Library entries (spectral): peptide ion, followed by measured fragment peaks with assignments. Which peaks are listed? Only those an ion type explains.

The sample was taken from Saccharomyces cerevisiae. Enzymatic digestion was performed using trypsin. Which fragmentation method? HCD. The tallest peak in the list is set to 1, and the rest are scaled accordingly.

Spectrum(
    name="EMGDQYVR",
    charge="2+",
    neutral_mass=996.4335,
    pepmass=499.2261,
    MZ=[101.071, 102.055, 104.053, 136.076, 145.061, 158.093, 173.056, 175.120, 233.097, 243.081, 244.092, 257.164, 261.091, 274.188, 300.103, 301.115, 332.159, 415.130, 420.226, 432.156, 437.253, 464.178, 543.189, 547.297, 548.286, 565.311, 663.313, 680.341, 719.351, 720.335, 737.361, 868.404],
    rel=[0.112, 0.112, 0.141, 0.067, 0.059, 0.034, 0.086, 0.425, 0.300, 0.217, 0.047, 0.040, 0.028, 0.230, 0.026, 0.073, 0.023, 0.079, 0.027, 0.037, 0.334, 0.031, 0.026, 0.027, 0.274, 0.468, 0.034, 0.129, 0.062, 0.073, 1.000, 0.075],
    assignment=["Q immonium", "a1", "M immonium", "Y immonium", "internal GD-CO", "y1-NH3", "internal GD", "y1", "a2", "b2-H2O", "internal DQ", "y2-NH3", "b2", "y2", "b3-H2O", "internal GDQ", "y5-NH3++", "b4-H2O", "y3-NH3", "internal MGDQ", "y3", "internal GDQY", "b5-H2O", "y4-H2O", "y4-NH3", "y4", "y5-NH3", "y5", "y6-H2O", "y6-NH3", "y6", "y7"]
)
ID confidence: 0.99

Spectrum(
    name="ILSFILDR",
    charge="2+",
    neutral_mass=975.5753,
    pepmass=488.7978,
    MZ=[120.081, 158.094, 175.120, 183.114, 199.182, 201.125, 207.114, 227.177, 235.109, 273.122, 290.151, 348.195, 386.205, 403.234, 516.311, 663.386, 733.387, 750.419, 863.498],
    rel=[0.243, 0.050, 0.356, 0.033, 0.521, 0.160, 0.078, 0.196, 0.225, 0.052, 0.034, 0.056, 0.050, 0.086, 0.122, 0.141, 0.035, 1.000, 0.256],
    assignment=["F immonium", "y1-NH3", "y1", "internal LS-H2O", "a2", "internal LS", "internal SF-CO", "b2", "internal SF", "y2-NH3", "y2", "internal LSF", "y3-NH3", "y3", "y4", "y5", "y6-NH3", "y6", "y7"]
)
ID confidence: 0.99

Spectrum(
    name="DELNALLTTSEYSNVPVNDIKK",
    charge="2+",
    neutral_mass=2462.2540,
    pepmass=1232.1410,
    MZ=[129.102, 217.082, 228.134, 245.078, 275.210, 299.173, 358.162, 388.292, 426.201, 472.205, 503.321, 525.237, 526.218, 539.285, 543.243, 617.366, 628.330, 639.302, 656.327, 667.378, 752.385, 769.409, 796.462, 813.487, 912.546, 953.500, 1026.601, 1027.601, 1113.637, 1276.692, 1405.727, 1492.747, 1593.799, 1677.830, 1694.873, 1807.961],
    rel=[0.213, 0.057, 0.095, 0.308, 0.109, 0.230, 0.113, 0.131, 0.154, 0.158, 0.165, 0.096, 0.155, 0.131, 0.967, 0.105, 0.111, 0.245, 0.386, 0.077, 0.152, 0.126, 0.146, 1.000, 0.113, 0.088, 0.058, 0.069, 0.184, 0.121, 0.066, 0.120, 0.072, 0.067, 0.203, 0.110],
    assignment=["y1-H2O", "a2", "internal LN", "b2", "y2", "internal LNA", "b3", "y3", "internal PVND", "b4", "y4", "b5-H2O", "b5-NH3", "internal PVNDI", "b5", "y5", "a6", "b6-NH3", "b6", "internal PVNDIK", "b7-NH3", "b7", "y7-NH3", "y7", "y8", "b9-H2O", "y9", "y9 isotope", "y10", "y11", "y12", "y13", "y14", "y15-NH3", "y15", "y16"]
)
ID confidence: 0.99

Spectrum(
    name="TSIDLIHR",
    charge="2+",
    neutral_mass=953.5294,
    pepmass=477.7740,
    MZ=[110.072, 161.093, 175.120, 189.087, 295.157, 312.178, 425.264, 538.349, 653.378, 766.464, 853.482],
    rel=[1.000, 0.354, 0.493, 0.346, 0.105, 0.200, 0.188, 0.416, 0.955, 0.357, 0.144],
    assignment=["H immonium", "a2", "y1", "b2", "y2-NH3", "y2", "y3", "y4", "y5", "y6", "y7"]
)
ID confidence: 0.99

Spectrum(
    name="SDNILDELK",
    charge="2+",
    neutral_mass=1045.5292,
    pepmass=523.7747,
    MZ=[102.056, 129.103, 130.087, 147.113, 175.072, 203.067, 242.188, 260.198, 317.110, 358.163, 371.231, 389.241, 402.200, 430.196, 504.269, 617.353, 730.438, 827.455, 844.485, 942.487, 959.517],
    rel=[0.114, 0.367, 0.225, 0.441, 0.601, 0.517, 0.072, 0.398, 0.380, 0.332, 0.142, 0.152, 0.105, 0.073, 0.500, 1.000, 0.323, 0.116, 0.287, 0.069, 0.073],
    assignment=["E immonium", "y1-H2O", "y1-NH3", "y1", "a2", "b2", "y2-H2O", "y2", "b3", "internal LDE", "y3-H2O", "y3", "a4", "b4", "y4", "y5", "y6", "y7-NH3", "y7", "y8-NH3", "y8"]
)
ID confidence: 0.99

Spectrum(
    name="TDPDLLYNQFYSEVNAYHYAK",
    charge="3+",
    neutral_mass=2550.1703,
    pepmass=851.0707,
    MZ=[101.072, 102.056, 110.072, 120.081, 129.103, 130.087, 136.076, 147.114, 189.087, 201.124, 217.083, 326.174, 381.219, 406.179, 439.259, 518.269, 681.345, 866.425, 867.417, 948.933, 965.484, 1181.564, 1344.643, 1491.706],
    rel=[0.264, 0.148, 0.176, 0.541, 0.197, 0.103, 1.000, 0.229, 0.255, 0.125, 0.269, 0.418, 0.137, 0.108, 0.198, 0.141, 0.183, 0.328, 0.174, 0.115, 0.308, 0.459, 0.295, 0.151],
    assignment=["Q immonium", "E immonium", "H immonium", "F immonium", "y1-H2O", "y1-NH3", "Y immonium", "y1", "a2", "y2-NH3", "b2", "internal PDL", "y3", "internal YNQ", "internal PDLL", "y4", "y5", "y7", "y14++", "y15++", "y8", "y10", "y11", "y12"]
)
ID confidence: 0.99